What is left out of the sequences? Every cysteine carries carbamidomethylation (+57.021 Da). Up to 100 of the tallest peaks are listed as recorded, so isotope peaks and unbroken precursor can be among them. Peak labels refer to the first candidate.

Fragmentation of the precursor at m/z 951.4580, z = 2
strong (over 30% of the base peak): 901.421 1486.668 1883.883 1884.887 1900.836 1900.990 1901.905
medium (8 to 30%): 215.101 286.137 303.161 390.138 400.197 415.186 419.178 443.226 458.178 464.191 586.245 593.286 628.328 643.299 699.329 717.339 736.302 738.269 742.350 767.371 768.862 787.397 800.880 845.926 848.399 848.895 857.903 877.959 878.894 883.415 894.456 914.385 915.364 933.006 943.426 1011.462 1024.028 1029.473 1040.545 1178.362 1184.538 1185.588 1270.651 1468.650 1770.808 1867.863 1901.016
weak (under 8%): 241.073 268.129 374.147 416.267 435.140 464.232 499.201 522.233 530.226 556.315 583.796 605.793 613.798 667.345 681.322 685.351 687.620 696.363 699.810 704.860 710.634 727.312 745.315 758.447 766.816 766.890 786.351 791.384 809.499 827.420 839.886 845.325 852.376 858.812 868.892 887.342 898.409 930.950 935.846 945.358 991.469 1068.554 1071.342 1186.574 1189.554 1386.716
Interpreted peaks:
303.161 → y3 +NGL
717.339 → y7
1270.651 → y12
390.138 → b3 +EME
745.315 → b6 +QNL
901.421 → b7 +R
1029.473 → b8 +Q
1185.588 → b10 +GV
593.286 → b10++
1486.668 → b13 +DAD
1770.808 → b16 +ING
286.137 → y3-NH3
699.329 → y7-H2O
727.312 → b6-H2O
883.415 → b7-H2O
1011.462 → b8-H2O
1468.650 → b13-H2O
791.384 → b14-H2O++
848.399 → b15-H2O++
1901.905 → p
848.895 → b15-H2O++ isotope
Proposed peptides:
1. EMEQNLRQGVDADINGL [0.99]
Elemental formula: C77H128N24O30S | Calculated mass: 1900.8949 Da | Intensity explained: 34% | Cleavages seen: 9 of 16 | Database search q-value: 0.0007 | Source protein: Keratin, type I cytoskeletal 9 (KRT9, P35527) | Measured neutral mass: 1900.901 Da

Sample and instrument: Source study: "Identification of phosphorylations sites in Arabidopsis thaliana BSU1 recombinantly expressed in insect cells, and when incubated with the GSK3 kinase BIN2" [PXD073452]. Organism(s): Arabidopsis thaliana. Digestion enzyme: chymotrypsin.